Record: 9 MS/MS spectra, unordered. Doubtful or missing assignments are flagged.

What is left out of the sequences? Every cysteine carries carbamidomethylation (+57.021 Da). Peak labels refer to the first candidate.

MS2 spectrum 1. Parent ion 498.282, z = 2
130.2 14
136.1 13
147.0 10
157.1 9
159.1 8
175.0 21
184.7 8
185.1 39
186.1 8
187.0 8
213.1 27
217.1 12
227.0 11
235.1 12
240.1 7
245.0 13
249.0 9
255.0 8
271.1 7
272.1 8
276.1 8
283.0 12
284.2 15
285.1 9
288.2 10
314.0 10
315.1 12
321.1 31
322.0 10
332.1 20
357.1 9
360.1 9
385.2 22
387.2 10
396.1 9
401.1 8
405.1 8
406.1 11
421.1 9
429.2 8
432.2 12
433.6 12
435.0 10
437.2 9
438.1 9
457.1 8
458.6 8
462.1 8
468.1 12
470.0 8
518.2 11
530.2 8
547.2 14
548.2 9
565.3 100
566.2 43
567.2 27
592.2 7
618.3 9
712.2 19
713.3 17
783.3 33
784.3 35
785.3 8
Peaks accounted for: 147.0 -> y1, 321.1 -> y3, 468.1 -> y4, 565.3 -> y5, 712.2 -> y6, 783.3 -> y7, 213.1 -> b2, 284.2 -> b3, 217.1 -> y2-NH3, 547.2 -> y5-H2O, 185.1 -> a2, 566.2 -> y5 13C
Putative IDs:
1. VLAFPFSSK (99%)

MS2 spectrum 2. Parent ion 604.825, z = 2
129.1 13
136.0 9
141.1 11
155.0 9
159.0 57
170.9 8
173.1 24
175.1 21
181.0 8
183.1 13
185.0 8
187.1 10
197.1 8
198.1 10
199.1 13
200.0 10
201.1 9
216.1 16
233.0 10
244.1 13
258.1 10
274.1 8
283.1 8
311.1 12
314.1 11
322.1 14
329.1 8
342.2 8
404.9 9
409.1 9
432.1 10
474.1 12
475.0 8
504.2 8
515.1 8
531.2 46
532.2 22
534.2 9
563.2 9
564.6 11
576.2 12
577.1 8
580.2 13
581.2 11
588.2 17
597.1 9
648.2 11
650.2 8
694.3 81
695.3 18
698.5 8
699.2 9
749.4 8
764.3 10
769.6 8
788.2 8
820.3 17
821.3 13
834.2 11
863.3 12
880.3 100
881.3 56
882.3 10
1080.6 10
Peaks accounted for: 175.1 -> y1, 274.1 -> y2, 474.1 -> y4, 531.2 -> y5, 694.3 -> y6, 880.3 -> y7, 1080.6 -> y9, 576.2 -> y10(2+), 129.1 -> b2, 216.1 -> b3, 329.1 -> b4, 515.1 -> b5, 863.3 -> y7-NH3, 198.1 -> b3-H2O, 311.1 -> b4-H2O, 650.2 -> a6, 136.0 -> imm Y, 159.0 -> imm W, 532.2 -> y5 13C, 695.3 -> y6 13C, 881.3 -> y7 13C
Putative IDs:
1. GASIWYGTVVR (99%)

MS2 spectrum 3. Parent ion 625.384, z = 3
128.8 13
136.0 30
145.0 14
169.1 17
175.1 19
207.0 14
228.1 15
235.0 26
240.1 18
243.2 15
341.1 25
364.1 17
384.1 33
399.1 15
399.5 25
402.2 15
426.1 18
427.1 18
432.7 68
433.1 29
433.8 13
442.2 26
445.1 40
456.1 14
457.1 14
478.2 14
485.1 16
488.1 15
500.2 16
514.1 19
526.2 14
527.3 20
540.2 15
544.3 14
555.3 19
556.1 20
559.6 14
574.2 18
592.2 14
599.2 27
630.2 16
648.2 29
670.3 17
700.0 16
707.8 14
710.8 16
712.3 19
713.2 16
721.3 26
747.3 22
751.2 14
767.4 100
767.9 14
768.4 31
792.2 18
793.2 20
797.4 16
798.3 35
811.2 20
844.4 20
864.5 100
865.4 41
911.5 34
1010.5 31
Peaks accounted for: 175.1 -> y1, 500.2 -> y4, 599.2 -> y5, 670.3 -> y6, 767.4 -> y7, 384.1 -> y7(2+), 864.5 -> y8, 432.7 -> y8(2+), 526.2 -> b4, 798.3 -> b7, 911.5 -> b8, 456.1 -> b8(2+), 1010.5 -> b9, 865.4 -> y8 13C
Putative IDs:
1. KFIHSQGIVPPAVLLVR (99%)

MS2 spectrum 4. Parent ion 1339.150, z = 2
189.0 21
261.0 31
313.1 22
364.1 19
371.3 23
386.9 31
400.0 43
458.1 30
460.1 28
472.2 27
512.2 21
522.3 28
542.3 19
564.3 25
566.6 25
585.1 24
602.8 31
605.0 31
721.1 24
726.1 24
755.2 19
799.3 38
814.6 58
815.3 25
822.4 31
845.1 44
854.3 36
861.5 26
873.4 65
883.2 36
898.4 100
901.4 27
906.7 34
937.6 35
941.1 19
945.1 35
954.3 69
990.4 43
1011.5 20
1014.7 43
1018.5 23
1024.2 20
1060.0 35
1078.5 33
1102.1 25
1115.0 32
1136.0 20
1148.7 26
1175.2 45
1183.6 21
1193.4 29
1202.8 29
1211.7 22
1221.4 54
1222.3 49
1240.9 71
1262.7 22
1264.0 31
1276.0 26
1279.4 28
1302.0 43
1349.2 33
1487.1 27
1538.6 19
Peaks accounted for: 512.2 -> y4, 472.2 -> b5, 1011.5 -> b9 or y9
Putative IDs:
1. GIVMATQFYNESDPINLGTNHEVK (60%)

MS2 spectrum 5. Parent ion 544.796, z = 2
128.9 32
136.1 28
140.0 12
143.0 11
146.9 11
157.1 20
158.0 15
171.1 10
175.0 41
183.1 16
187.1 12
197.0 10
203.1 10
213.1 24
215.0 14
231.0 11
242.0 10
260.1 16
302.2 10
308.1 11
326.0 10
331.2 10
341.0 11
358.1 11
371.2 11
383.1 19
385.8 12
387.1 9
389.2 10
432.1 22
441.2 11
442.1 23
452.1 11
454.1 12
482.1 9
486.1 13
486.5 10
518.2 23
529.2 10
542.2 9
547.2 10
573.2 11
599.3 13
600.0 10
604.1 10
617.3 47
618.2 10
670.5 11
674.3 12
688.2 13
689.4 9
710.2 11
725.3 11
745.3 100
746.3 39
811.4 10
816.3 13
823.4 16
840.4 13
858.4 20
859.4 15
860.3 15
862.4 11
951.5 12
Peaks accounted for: 146.9 -> y1, 260.1 -> y2, 389.2 -> y3, 518.2 -> y4, 617.3 -> y5, 688.2 -> y6, 745.3 -> y7, 858.4 -> y8, 231.0 -> b2, 128.9 -> y1-H2O, 599.3 -> y5-H2O, 840.4 -> y8-H2O, 213.1 -> b2-H2O, 326.0 -> b3-H2O, 383.1 -> b4-H2O, 454.1 -> b5-H2O, 811.4 -> b8-H2O, 203.1 -> a2, 618.2 -> y5 13C, 746.3 -> y7 13C
Putative IDs:
1. ETLGAVEEIK (99%)

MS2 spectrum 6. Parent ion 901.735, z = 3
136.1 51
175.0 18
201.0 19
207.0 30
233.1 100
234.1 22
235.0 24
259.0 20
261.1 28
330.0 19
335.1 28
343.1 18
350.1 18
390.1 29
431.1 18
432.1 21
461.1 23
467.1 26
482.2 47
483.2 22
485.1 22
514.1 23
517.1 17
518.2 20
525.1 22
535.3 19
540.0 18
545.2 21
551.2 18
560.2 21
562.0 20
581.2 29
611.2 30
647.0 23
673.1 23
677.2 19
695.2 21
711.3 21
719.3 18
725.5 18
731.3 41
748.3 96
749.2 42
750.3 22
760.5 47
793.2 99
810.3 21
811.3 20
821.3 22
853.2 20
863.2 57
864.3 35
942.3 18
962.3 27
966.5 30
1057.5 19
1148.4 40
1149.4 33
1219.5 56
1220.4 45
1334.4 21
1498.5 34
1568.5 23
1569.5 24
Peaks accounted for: 175.0 -> y1, 514.1 -> y4, 677.2 -> y5, 748.3 -> y6, 863.2 -> y7, 432.1 -> y7(2+), 962.3 -> y8, 1148.4 -> y10, 1219.5 -> y11, 1334.4 -> y12, 1568.5 -> y14, 942.3 -> y17(2+), 261.1 -> b2, 390.1 -> b3, 731.3 -> y6-NH3, 233.1 -> a2, 136.1 -> imm Y, 864.3 -> y7 13C, 1149.4 -> y10 13C, 1220.4 -> y11 13C, 1569.5 -> y14 13C
Putative IDs:
1. LFETAEEMIAAYDAGEVDAYSHDR (99%)

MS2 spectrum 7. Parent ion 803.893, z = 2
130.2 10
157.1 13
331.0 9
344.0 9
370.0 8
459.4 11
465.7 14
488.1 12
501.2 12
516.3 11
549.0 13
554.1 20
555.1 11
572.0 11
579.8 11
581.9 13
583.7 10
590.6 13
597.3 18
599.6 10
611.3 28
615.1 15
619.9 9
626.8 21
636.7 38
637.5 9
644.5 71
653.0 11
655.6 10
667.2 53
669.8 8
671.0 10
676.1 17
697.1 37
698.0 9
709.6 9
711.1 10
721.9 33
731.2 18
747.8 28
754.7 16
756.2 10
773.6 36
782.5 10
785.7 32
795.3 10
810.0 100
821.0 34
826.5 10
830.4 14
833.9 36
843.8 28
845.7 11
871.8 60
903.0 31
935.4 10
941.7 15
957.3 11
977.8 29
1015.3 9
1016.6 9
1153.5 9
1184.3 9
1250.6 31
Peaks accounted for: 130.2 -> y1-NH3, 597.3 -> b6-NH3
Putative IDs:
1. KETAIACGYYTTTK (55%)

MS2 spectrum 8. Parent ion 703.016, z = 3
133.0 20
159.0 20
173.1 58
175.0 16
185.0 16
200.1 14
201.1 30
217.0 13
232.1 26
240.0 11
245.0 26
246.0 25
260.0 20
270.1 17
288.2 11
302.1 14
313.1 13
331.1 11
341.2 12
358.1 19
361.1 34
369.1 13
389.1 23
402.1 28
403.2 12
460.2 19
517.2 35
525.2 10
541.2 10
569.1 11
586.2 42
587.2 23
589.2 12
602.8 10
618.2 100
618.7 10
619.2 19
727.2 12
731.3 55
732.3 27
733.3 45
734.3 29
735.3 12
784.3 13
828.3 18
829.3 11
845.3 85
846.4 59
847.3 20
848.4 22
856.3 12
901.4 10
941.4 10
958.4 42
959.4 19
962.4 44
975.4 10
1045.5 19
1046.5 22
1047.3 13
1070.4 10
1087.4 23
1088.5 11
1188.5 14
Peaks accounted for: 175.0 -> y1, 288.2 -> y2, 402.1 -> y3, 517.2 -> y4, 618.2 -> y5, 731.3 -> y6, 845.3 -> y7, 958.4 -> y8, 1087.4 -> y9, 1188.5 -> y10, 201.1 -> b2, 361.1 -> b3, 460.2 -> b4, 589.2 -> b5, 270.1 -> y2-H2O, 828.3 -> y7-NH3, 173.1 -> a2, 901.4 -> b17-H2O(2+) or b9-H2O, 732.3 -> y6 13C, 829.3 -> y7-NH3 13C, 846.4 -> y7 13C, 959.4 -> y8 13C, 1088.5 -> y9 13C
Putative IDs:
1. SICVEAGTTTELNLTDNLR (99%)

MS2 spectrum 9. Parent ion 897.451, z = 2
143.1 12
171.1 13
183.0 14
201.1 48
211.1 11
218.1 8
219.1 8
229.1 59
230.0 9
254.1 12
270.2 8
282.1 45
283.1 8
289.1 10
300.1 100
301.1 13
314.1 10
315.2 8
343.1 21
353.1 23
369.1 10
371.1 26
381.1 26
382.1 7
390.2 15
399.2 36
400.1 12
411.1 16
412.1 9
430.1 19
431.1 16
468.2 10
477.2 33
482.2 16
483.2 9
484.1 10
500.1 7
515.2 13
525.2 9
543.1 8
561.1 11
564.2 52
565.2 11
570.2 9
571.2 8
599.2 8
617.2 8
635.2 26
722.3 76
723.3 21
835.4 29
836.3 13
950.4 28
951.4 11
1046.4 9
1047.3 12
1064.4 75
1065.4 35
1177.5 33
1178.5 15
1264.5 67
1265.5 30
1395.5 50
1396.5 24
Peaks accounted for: 218.1 -> y2, 289.1 -> y3, 390.2 -> y4, 477.2 -> y5, 564.2 -> y6, 635.2 -> y7, 722.3 -> y8, 835.4 -> y9, 950.4 -> y10, 1064.4 -> y11, 1177.5 -> y12, 1264.5 -> y13, 1395.5 -> y14, 229.1 -> b2, 300.1 -> b3, 399.2 -> b4, 1046.4 -> y11-H2O, 211.1 -> b2-H2O, 282.1 -> b3-H2O, 381.1 -> b4-H2O, 599.2 -> b6-H2O, 201.1 -> a2, 371.1 -> a4, 400.1 -> b4 13C, 565.2 -> y6 13C, 723.3 -> y8 13C, 836.3 -> y9 13C, 951.4 -> y10 13C, 1065.4 -> y11 13C, 1178.5 -> y12 13C, 1265.5 -> y13 13C, 1396.5 -> y14 13C
Putative IDs:
1. EVAVMSINDISASSTAAK (99%)

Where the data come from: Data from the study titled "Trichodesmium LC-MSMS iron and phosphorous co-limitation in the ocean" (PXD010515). The sample derives from Trichodesmium erythraeum IMS101. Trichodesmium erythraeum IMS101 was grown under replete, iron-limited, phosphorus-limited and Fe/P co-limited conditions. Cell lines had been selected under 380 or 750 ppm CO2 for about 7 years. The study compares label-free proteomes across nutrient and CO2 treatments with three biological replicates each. Experimental condition: strain: IMS101. Digestion was done with trypsin. Instrument: Orbitrap Fusion. Fragment m/z values are accurate only to about 0.5.